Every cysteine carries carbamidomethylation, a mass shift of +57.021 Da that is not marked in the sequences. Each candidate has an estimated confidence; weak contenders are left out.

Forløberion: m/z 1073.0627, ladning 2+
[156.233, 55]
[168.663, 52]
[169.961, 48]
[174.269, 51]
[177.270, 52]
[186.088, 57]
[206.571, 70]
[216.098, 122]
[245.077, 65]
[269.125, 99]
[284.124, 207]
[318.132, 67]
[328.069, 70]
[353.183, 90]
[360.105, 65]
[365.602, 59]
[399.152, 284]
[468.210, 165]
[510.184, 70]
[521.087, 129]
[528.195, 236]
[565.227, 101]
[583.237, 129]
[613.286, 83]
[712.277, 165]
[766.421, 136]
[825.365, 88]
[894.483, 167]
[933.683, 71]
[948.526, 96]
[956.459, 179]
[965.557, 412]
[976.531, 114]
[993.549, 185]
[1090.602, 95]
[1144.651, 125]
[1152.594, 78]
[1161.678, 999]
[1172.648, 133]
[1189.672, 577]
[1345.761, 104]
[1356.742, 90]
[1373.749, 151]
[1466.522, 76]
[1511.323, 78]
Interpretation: NGPLEVRQVPVPSPADDEIL (fairly high)
Molecular formula: C94H153N25O32
Share of listed intensity explained: 71%
Backbone bonds with an ion: 7 of 19
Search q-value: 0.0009
From protein: Alcohol dehydrogenase 1 (adh-1, Q17334)
Position in protein: 18-37
Organism: Caenorhabditis elegans
Stretches of unproven order: N1-P3, L4-R7, P12-S13, P14-L20
Fragment assignments: 956.459 y9 | 269.125 b3 | 766.421 b7 | 894.483 b8 | 993.549 b9 | 1090.602 b10 | 1189.672 b11 | 1373.749 b13 | 976.531 b9-NH3 | 1172.648 b11-NH3 | 1356.742 b13-NH3 | 965.557 a9 | 1161.678 a11 | 1345.761 a13 | 284.124 internal PAD | 353.183 internal PSPA | 360.105 internal DDE | 399.152 internal PADD | 468.210 internal PSPAD | 528.195 internal PADDE | 583.237 internal PSPADD

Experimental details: Origin (species): Caenorhabditis elegans. Experimental condition: strain: syp-4::ha(ie29); gfp::cosa-1(meIs8); genotype: HA-tagged SYP-4, GFP-tagged COSA-1; material: meiotic nuclei from germline; time: young adult (48 hours after L1); medium: peptone-enriched nematode growth medium with E. coli OP50; treatment: bait: anti-HA antibody (SYP-4::HA); extract: anti-HA immunoprecipitation, in-gel digestion. Protease: chymotrypsin.